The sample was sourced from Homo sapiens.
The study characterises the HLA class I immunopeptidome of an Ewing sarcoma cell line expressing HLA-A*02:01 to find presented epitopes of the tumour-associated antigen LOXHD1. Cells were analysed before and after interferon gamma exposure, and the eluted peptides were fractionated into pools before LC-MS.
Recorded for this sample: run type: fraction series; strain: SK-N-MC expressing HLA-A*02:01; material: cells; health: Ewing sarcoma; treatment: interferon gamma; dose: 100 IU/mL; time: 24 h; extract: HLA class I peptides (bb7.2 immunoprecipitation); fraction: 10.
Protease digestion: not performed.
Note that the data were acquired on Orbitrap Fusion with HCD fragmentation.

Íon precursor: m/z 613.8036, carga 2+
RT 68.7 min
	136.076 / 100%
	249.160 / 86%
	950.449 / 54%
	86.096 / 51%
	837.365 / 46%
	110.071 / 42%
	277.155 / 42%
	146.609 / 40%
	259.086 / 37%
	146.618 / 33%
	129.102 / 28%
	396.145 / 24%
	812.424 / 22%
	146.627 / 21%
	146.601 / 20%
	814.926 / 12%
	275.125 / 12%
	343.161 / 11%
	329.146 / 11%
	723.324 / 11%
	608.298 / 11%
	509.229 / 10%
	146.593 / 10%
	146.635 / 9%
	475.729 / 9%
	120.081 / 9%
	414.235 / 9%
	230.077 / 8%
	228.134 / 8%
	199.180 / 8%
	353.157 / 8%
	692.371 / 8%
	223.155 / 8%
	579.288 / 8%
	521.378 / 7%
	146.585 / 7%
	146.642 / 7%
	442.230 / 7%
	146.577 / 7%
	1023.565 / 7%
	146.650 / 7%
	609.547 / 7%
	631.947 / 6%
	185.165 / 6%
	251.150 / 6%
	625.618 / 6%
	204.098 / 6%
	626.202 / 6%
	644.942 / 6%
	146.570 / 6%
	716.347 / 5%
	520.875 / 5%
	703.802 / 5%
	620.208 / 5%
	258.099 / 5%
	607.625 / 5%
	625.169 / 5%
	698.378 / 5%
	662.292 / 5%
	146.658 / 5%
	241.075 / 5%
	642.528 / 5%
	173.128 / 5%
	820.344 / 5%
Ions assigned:
- y2 +HC, 259.086
- y3 +H, 396.145
- y4 +L, 509.229
- y5 +V, 608.298
- y6 +D, 723.324
- y7 +N, 837.365
- y8 +I, 950.449
- y8^2, 475.729
- b2 +YL, 277.155
- y2-H2O, 241.075
- y6-H2O^2, 353.157
- y7-NH3, 820.344
- a2, 249.160
- internal LH-CO, 223.155
- internal IN, 228.134
- internal ND, 230.077
- internal LH, 251.150
- internal HH, 275.125
- internal NDV, 329.146
- internal IND, 343.161
- internal INDV, 442.230
- L/I immonium, 86.096
- H immonium, 110.071
- Y immonium, 136.076
Top hit: YLINDVLHHC
Confidence: high
Not ruled out: none found
Modifications: none
Molecular formula: C55H83N15O15S
Precursor mass error: +1.0 ppm
Cleavages seen: 7 of 9
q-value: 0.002
Protein's organism: Homo sapiens